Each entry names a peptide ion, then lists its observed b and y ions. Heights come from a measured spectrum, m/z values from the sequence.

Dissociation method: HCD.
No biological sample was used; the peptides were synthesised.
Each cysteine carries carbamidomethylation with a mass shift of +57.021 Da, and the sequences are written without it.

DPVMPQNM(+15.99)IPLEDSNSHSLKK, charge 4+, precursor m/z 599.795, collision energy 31
147.113 10 y1
213.087 3 b2
275.208 3 y2
312.155 8 b3
443.196 5 b4
450.749 1 y8 2+
452.237 12 y12 3+
475.324 2 y4
508.262 1 y9 2+
572.783 8 y10 2+
629.325 8 y11 2+
651.995 2 y17 3+
668.307 3 b6
677.852 100 y12 2+
699.415 1 y6
734.394 5 y13 2+
782.350 6 b7
807.911 1 y14 2+
900.490 3 y8
929.386 16 b8
1015.517 4 y9
1042.470 2 b9
1144.559 6 y10
1257.643 2 y11

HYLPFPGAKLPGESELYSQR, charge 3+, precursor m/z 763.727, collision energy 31
175.119 7 y1
301.130 54 b2
303.178 1 y2
378.197 3 b6 2+
390.210 5 y3
398.203 1 y6 2+
406.708 4 b7 2+
414.214 29 b3
553.273 7 y4
562.816 22 b10 2+
583.278 28 y10 2+
611.343 2 b11 2+
639.820 7 y11 2+
658.335 21 b5
666.357 10 y5
703.867 2 y12 2+
704.375 4 b13 2+
755.388 6 b6
795.400 4 y6
812.409 7 b7
812.412 7 b15 2+
816.423 28 y15 2+
882.432 11 y7
883.446 27 b8
889.957 4 y16 2+
938.484 22 y17 2+
950.486 2 b17 2+
995.026 17 y18 2+
1011.541 7 b9
1068.496 10 y9
1076.557 5 y19 2+
1124.625 4 b10
1165.548 100 y10
1278.632 14 y11
1406.727 3 y12
1407.742 2 b13
1631.839 2 y15

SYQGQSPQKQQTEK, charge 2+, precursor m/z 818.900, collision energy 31
147.113 14 y1
251.103 23 b2
276.155 10 y2
377.203 32 y3
379.161 21 b3
436.183 7 b4
493.767 7 y8 2+
505.262 15 y4
537.283 10 y9 2+
564.241 11 b5
629.823 36 y11 2+
633.320 17 y5
651.273 18 b6
693.852 58 y12 2+
761.415 19 y6
775.384 14 y13 2+
876.385 6 b8
986.527 100 y8
1073.559 70 y9
1132.538 11 b10
1201.617 7 y10
1258.639 58 y11
1260.597 11 b11
1361.644 11 b12
1490.687 8 b13

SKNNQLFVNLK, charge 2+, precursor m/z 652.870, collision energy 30
147.113 33 y1
216.134 68 b2
260.197 29 y2
330.177 20 b3
374.240 54 y3
416.719 1 b7 2+
444.220 9 b4
466.253 1 b8 2+
473.308 40 y4
488.285 2 y8 2+
523.275 4 b9 2+
572.279 11 b5
579.817 3 b10 2+
609.354 28 y10 2+
620.377 60 y5
685.363 14 b6
733.461 50 y6
832.431 15 b7
861.519 19 y7
931.500 21 b8
975.562 43 y8
1045.542 19 b9
1089.605 100 y9
1158.627 10 b10

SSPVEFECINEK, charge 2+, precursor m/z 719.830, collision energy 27
147.113 2 y1
175.071 3 b2
272.124 3 b3
276.155 2 y2
371.193 4 b4
390.198 7 y3
470.216 1 y7 2+
500.235 3 b5
503.282 2 y4
534.737 1 y8 2+
584.271 1 y9 2+
632.798 100 y10 2+
647.304 1 b6
663.313 7 y5
676.314 3 y11 2+
776.346 1 b7
792.356 9 y6
936.377 1 b8
939.424 20 y7
1049.461 1 b9
1068.467 30 y8
1167.535 7 y9
1264.588 6 y10
1292.546 1 b11

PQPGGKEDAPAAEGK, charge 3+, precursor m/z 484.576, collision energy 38
147.113 22 y1
204.134 79 y2
226.119 100 b2
286.656 21 y6 2+
323.171 2 b3
333.177 25 y3
347.680 1 b7 2+
380.193 1 b4
404.214 31 y4
437.214 4 b5
444.209 6 y9 2+
475.251 20 y5
508.256 4 y10 2+
536.767 5 y11 2+
565.278 16 y12 2+
572.304 75 y6
613.804 42 y13 2+
643.341 27 y7
758.368 20 y8
887.411 20 y9
1015.505 3 y10
1072.527 4 y11
1129.548 8 y12

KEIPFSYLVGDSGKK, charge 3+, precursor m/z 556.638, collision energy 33
147.113 5 y1
210.134 2 y4 2+
258.145 2 b2
275.208 5 y2
296.158 2 y6 2+
332.229 5 y3
345.693 12 y7 2+
351.695 2 b6 2+
371.229 14 b3
402.235 5 y8 2+
419.261 27 y4
433.226 2 b7 2+
468.282 6 b4
483.766 2 y9 2+
489.768 1 b8 2+
527.282 1 y10 2+
534.288 13 y5
591.310 100 y6
615.350 11 b5
649.343 12 y12 2+
690.378 90 y7
702.382 34 b6
705.885 2 y13 2+
803.462 29 y8
865.445 56 b7
966.525 6 y9
978.529 20 b8
1053.557 5 y10
1200.626 2 y11
1297.679 1 y12

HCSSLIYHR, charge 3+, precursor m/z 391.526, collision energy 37
156.593 9 y2 2+
175.119 100 y1
238.124 6 y3 2+
298.097 79 b2
312.178 48 y2
385.129 15 b3
472.161 29 b4
475.241 100 y3
585.245 12 b5
588.325 28 y4
698.329 1 b6
701.409 3 y5
788.441 2 y6
875.473 1 y7

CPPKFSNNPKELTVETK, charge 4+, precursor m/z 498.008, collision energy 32
147.113 36 y1
238.639 5 y4 2+
242.123 2 b4 2+
248.160 100 y2
258.091 12 b2
289.163 5 y5 2+
315.657 3 b5 2+
355.143 10 b3
377.203 33 y3
416.195 2 b7 2+
433.877 4 b11 3+
473.216 6 b8 2+
474.274 3 y8 2+
476.271 47 y4
483.238 5 b4
502.931 2 y13 3+
505.254 1 b13 3+
522.800 19 y9 2+
545.630 7 y14 3+
577.319 46 y5
577.981 45 y15 3+
579.822 5 y10 2+
585.790 5 b10 2+
610.332 37 y16 3+
630.307 3 b5
636.843 6 y11 2+
650.311 14 b11 2+
680.359 24 y12 2+
690.403 19 y6
706.853 6 b12 2+
753.894 35 y13 2+
757.377 6 b13 2+
806.911 1 b14 2+
817.941 10 y14 2+
819.446 29 y7
831.382 4 b7
866.467 5 y15 2+
945.425 10 b8
947.541 2 y8
1044.594 5 y9

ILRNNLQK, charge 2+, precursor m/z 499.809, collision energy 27
147.113 65 y1
227.175 6 b2
275.171 10 y2
362.727 12 b6 2+
426.756 19 b7 2+
443.267 11 y7 2+
611.362 27 b5
616.341 8 y5
724.446 100 b6
772.442 8 y6
852.505 97 b7